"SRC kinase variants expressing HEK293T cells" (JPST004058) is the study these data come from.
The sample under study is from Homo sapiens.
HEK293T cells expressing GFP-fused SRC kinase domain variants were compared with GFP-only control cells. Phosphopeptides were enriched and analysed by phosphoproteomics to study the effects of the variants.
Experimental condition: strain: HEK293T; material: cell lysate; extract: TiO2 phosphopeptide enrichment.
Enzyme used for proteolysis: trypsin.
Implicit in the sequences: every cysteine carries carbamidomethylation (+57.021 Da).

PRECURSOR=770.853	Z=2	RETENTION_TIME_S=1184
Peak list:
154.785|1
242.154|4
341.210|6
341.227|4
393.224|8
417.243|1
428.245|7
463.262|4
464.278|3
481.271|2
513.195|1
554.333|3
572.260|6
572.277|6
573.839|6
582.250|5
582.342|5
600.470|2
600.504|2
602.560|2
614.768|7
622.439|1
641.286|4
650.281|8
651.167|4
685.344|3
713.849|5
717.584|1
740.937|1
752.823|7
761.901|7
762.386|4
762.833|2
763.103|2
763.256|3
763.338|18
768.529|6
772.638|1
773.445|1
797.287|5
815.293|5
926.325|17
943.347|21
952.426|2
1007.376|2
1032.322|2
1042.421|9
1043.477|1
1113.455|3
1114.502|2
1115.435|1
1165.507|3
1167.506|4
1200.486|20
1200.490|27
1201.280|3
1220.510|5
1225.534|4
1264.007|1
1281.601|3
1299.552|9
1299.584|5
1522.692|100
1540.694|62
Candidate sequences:
1. QIVSAVQY(ph)CHQK (prob. 99%)
Mods: phosphorylation on Y8 | Chemical formula: C63H102N19O22PS | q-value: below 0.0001 | Measured neutral mass: 1539.691 Da | Residues whose order the peaks leave open: Q1-I2, C9-K12
Identified fragments: 242.154 [b2], 428.245 [b4], 481.271 [b5-H2O], 513.195 [y7-NH3++], 572.260 [y4], 650.281 [y10++], 815.293 [y5], 926.325 [y6-NH3], 943.347 [y6], 952.426 [b8-NH3], 1042.421 [y7], 1113.455 [y8], 1200.486 [y9], 1299.552 [y10], 1540.694 [prec]